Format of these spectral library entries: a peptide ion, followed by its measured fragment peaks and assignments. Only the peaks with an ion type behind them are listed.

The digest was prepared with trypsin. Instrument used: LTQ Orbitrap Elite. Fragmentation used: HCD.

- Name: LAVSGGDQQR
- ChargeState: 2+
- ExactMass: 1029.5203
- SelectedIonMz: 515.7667
ProductMz rel_int ion
143.118 62 int AV-CO
145.061 10 int SG
157.134 277 a(2)
158.093 12 y(1)-NH3
159.113 41 int VS-CO
171.113 36 int AV
175.119 62 y(1)
185.129 478 b(2)
187.108 63 int VS
240.135 18 int AVS-H2O
258.146 39 int AVS
284.197 39 b(3)
286.151 18 y(2)-NH3
303.180 21 y(2)
317.109 13 int SGGD
330.657 11 y(6)²⁺
371.230 14 b(4)
374.174 19 y(7)²⁺
414.212 20 y(3)-NH3
414.700 14 y(8)-H2O²⁺
431.237 141 y(3)
529.234 10 y(4)-NH3
546.267 15 y(4)
603.286 84 y(5)
643.284 11 y(6)-NH3
660.307 355 y(6)
729.331 32 y(7)-H2O
730.313 41 y(7)-NH3
747.340 1000 y(7)
828.399 19 y(8)-H2O
846.409 426 y(8)
917.446 216 y(9)
Certainty: 0.99

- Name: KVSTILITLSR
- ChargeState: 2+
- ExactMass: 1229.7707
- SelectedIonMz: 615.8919
ProductMz rel_int ion
101.107 55 a(1)
175.120 51 y(1)
189.087 10 int ST
200.176 44 a(2)
210.161 32 b(2)-H2O
211.145 29 b(2)-NH3
215.140 18 int TI
228.171 80 b(2)
245.125 18 y(2)-NH3
262.153 19 y(2)
284.161 21 int STI-H2O
302.172 27 int STI
310.213 11 int TIL-H2O
315.203 26 b(3)
328.223 14 int TIL
375.236 11 y(3)
388.256 16 a(4)
398.242 17 b(4)-H2O
415.258 35 int STIL
416.250 14 b(4)
459.260 13 y(4)-NH3
476.283 75 y(4)
501.341 34 a(5)
529.337 26 b(5)
589.368 133 y(5)
606.890 24 precursor-H2O²⁺
607.384 24 precursor-NH3²⁺
642.417 24 b(6)
702.452 298 y(6)
815.537 149 y(7)
916.585 147 y(8)
985.609 47 y(9)-H2O
1003.616 1000 y(9)
1084.670 12 y(10)-H2O
1102.685 344 y(10)
Certainty: 0.99

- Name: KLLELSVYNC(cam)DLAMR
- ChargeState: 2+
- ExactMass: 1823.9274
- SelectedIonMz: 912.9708
ProductMz rel_int ion
101.107 90 a(1)
136.076 67 imm. Y
173.129 71 int LS-CO
175.119 170 y(1)
199.181 115 int LL-CO
201.123 58 int LS
214.191 101 a(2)
215.139 76 int LE-CO
224.176 99 b(2)-H2O
227.175 146 int LL
242.187 84 b(2)
243.134 175 int LE
289.133 72 y(2)-NH3
327.276 72 a(3)
337.260 128 b(3)-H2O
338.246 51 b(3)-NH3
355.271 178 b(3)
356.220 153 int LLE
377.199 57 y(3)
443.253 46 int LELS
456.321 74 a(4)
466.305 61 b(4)-H2O
484.312 95 b(4)
490.280 279 y(4)
569.404 116 a(5)
597.398 124 b(5)
684.428 53 b(6)
755.505 55 a(7)
765.340 67 y(6)
765.488 43 b(7)-H2O
783.501 48 b(7)
862.352 42 y(7)-NH3
879.378 217 y(7)
904.461 50 precursor-NH3²⁺
1042.445 563 y(8)
1141.514 355 y(9)
1228.546 1000 y(10)
1341.628 547 y(11)
1470.673 513 y(12)
1583.756 460 y(13)
1696.844 197 y(14)
Certainty: 0.99

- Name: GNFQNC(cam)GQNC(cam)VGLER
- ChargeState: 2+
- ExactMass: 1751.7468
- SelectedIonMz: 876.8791
ProductMz rel_int ion
101.071 275 imm. Q
120.081 809 imm. F
172.072 583 b(2)
175.119 777 y(1)
302.113 122 b(3)-NH3
304.161 320 y(2)
319.140 369 b(3)
417.247 151 y(3)
474.267 977 y(4)
544.216 125 b(5)-NH3
573.335 284 y(5)
733.367 393 y(6)
847.409 562 y(7)
1032.492 1000 y(9)
1192.521 717 y(10)
1306.564 853 y(11)
Certainty: 0.99